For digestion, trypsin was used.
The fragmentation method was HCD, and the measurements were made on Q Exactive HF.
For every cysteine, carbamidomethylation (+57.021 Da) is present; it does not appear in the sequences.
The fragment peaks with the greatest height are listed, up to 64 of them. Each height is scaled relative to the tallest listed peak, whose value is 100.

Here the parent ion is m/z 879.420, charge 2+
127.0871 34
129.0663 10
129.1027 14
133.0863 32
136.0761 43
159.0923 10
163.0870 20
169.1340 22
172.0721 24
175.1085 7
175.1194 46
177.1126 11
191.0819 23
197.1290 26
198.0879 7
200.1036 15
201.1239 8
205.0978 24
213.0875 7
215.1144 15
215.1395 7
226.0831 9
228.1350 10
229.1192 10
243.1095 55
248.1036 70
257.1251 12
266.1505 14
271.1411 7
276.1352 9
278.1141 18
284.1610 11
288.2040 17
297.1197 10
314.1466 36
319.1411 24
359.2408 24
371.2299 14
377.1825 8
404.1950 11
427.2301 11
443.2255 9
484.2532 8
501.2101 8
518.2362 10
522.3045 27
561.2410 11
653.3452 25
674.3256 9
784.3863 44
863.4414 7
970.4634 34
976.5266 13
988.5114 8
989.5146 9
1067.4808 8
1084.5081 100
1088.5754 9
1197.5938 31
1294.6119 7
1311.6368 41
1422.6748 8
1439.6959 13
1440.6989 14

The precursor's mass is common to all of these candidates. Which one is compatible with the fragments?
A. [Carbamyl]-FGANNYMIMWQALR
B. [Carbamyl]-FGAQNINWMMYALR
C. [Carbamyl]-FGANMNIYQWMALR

Candidate B: [Carbamyl]-FGAQNINWMMYALR. The counts of b and y ions that match are 8 for A, 16 for B and 9 for C.

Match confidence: very likely, 90%
Annotation:
ion	m/z
internal-GA	129.0663
Imm-Y	136.0761
Imm-W	159.0923
a1	163.0870
y1	175.1194
b1	191.0819
internal-AQ	200.1036
internal-QN-CO	215.1144
internal-NI	228.1350
internal-QN	243.1095
b2	248.1036
internal-GAQ	257.1251
y2	288.2040
internal-AQN	314.1466
b3	319.1411
y3	359.2408
internal-AQNI	427.2301
y4	522.3045
b5	561.2410
y5	653.3452
b6	674.3256
y6	784.3863
y7	970.4634
y8-NH3	1067.4808
y8	1084.5081
y9	1197.5938
y10-NH3	1294.6119
y10	1311.6368
y11-NH3	1422.6748
y11	1439.6959
y11 M+1	1440.6989